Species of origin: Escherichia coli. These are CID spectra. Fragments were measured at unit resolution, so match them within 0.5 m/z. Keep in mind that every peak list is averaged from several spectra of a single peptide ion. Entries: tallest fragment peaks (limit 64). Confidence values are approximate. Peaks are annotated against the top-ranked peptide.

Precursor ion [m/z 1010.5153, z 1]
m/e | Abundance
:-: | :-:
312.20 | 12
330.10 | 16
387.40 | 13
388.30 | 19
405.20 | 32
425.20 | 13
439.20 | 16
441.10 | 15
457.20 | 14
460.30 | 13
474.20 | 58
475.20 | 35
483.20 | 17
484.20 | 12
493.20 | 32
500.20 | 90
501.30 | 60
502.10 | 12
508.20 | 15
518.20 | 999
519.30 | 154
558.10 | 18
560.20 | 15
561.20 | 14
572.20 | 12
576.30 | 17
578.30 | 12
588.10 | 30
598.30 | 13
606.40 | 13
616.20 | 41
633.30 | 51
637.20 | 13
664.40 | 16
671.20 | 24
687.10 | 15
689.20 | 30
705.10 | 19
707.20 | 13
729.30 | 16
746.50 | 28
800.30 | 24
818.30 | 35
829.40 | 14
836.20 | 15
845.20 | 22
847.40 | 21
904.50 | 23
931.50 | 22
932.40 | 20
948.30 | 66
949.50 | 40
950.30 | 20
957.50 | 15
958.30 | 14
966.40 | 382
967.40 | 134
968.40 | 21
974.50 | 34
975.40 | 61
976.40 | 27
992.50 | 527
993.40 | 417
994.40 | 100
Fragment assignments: 518.20 (y4), 633.30 (y5 +D), 847.40 (y7 +TI), 500.20 (y4-H2O), 992.50 (parent-H2O), 519.30 (y4 13C)
Sequences that fit: {"YTIDLTER": "secure"}
Modifications: none | Protein: Chaperone protein ClpB (clpB, P63284) | Residues: 164-171 | Order taken from the database: T2-I3, L5-R8